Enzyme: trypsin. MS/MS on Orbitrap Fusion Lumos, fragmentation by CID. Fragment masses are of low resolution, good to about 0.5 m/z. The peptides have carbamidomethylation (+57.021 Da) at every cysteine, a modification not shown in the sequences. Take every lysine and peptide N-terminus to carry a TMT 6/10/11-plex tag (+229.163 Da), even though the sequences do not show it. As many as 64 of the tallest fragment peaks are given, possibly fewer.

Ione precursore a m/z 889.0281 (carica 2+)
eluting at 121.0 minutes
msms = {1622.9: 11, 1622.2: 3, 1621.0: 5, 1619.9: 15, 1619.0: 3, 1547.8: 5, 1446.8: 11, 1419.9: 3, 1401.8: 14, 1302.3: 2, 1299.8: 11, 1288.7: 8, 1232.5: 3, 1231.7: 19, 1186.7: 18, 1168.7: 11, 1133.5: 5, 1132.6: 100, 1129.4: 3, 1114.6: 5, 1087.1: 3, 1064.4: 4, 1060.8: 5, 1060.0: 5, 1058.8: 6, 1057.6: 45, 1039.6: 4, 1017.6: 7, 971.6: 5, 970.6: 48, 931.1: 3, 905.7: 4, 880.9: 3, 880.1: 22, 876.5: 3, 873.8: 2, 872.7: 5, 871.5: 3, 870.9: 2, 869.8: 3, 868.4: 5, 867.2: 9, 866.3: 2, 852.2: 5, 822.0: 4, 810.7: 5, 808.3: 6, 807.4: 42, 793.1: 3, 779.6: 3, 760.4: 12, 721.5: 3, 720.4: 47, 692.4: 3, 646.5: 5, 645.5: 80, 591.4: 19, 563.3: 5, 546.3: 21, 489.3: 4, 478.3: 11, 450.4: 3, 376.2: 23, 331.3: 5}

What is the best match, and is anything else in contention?
TFLESPLDVGIK
How sure: very strong
Not ruled out: none close

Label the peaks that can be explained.
| m/z | ion |
|---|---|
| 376.2 | y1 |
| 489.3 | y2 |
| 546.3 | y3 |
| 645.5 | y4 |
| 760.4 | y5 |
| 970.6 | y7 |
| 1057.6 | y8 |
| 1186.7 | y9 |
| 1299.8 | y10 |
| 1446.8 | y11 |
| 331.3 | b1 |
| 478.3 | b2 |
| 591.4 | b3 |
| 720.4 | b4 |
| 807.4 | b5 |
| 1017.6 | b7 |
| 1132.6 | b8 |
| 1231.7 | b9 |
| 1288.7 | b10 |
| 1401.8 | b11 |
| 1039.6 | y8-18 |
| 1168.7 | y9-18 |
| 1114.6 | b8-18 |
| 450.4 | a2 |
| 563.3 | a3 |
| 692.4 | a4 |
| 876.5 | a6 |
| 880.1 | precursor-18(2+) |
| 646.5 | y4 M+1 |
| 721.5 | b4 M+1 |
| 808.3 | b5 M+1 |
| 971.6 | y7 M+1 |
| 1058.8 | y8 M+1 |
| 1133.5 | b8 M+1 |

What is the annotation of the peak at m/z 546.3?
Identity of m/z 546.3: y3 - the last 3 residues (GIK), charge 1+.